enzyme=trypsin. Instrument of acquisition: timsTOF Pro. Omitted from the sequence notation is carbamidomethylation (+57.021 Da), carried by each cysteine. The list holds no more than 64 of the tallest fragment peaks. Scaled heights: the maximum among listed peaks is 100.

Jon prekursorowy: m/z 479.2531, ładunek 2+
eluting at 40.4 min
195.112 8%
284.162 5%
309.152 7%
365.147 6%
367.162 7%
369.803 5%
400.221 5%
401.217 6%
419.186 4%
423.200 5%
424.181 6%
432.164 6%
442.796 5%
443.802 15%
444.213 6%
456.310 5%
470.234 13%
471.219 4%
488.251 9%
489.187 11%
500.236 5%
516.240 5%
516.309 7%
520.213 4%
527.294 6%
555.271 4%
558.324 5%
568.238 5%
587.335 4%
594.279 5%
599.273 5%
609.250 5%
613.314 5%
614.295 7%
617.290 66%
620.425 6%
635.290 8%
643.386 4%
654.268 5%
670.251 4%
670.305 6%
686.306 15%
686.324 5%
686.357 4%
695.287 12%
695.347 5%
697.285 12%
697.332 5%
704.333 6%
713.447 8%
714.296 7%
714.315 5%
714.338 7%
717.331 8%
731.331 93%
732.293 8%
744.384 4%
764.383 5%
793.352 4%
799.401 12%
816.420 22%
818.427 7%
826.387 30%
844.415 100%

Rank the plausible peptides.
  ILDQSQ(deam)PR [90%]

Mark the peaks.
844.415: y7, 731.331: y6, 470.234: y4-H2O, 488.251: y4, 714.296: y6-NH3, 401.217: y3, 599.273: y5-NH3, 686.324: b6, 471.219: y4-NH3

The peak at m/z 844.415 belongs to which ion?
The peak at m/z 844.415 is the ion y7, which here means the last 7 residues (LDQSQPR), charge 1+.